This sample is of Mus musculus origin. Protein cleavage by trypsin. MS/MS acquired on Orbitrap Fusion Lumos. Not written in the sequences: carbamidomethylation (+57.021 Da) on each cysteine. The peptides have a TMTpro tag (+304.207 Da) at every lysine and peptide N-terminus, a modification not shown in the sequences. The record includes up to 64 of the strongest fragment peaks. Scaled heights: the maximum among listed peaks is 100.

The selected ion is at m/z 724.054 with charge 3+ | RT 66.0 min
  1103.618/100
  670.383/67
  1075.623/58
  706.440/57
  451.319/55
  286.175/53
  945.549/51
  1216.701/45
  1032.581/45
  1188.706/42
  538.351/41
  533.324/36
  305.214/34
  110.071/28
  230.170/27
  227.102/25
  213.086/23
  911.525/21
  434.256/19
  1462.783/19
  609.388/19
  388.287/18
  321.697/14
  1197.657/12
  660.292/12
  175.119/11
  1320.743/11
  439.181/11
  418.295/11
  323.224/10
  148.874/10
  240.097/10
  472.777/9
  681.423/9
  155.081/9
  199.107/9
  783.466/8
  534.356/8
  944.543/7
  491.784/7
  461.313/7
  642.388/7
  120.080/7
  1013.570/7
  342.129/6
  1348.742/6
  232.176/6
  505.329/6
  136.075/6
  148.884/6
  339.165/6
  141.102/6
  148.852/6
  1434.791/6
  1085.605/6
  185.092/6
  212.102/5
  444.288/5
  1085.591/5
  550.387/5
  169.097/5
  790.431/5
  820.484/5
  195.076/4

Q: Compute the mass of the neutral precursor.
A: It comes to 2169.140 Da, via (m/z − 1.00728) × 3.

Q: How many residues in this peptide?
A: Length: 13 residues.

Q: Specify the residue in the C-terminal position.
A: Lysine (K).

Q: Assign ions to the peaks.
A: 670.38 (b3+), 451.32 (y1+), 533.32 (b2+), 305.21 (whole tag), 110.07 (immonium H), 911.53 (b5+), 434.26 (b1+), 681.42 (y3-CH4SO+), 783.47 (b4+), 534.36 (y2-CH4SO+), 491.78 (b6++), 642.39 (a3+), 120.08 (immonium F), 505.33 (a2+)

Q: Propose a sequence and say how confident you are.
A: EVHIQAENAEFM(+15.99)K 99%
Probable co-eluting peptide: RPISADSAIMNPASK (3+, m/z 722.74): 538.35 (y2+), 609.39 (y3+), 706.44 (y4+), 820.48 (y5+), 944.54 (b6+)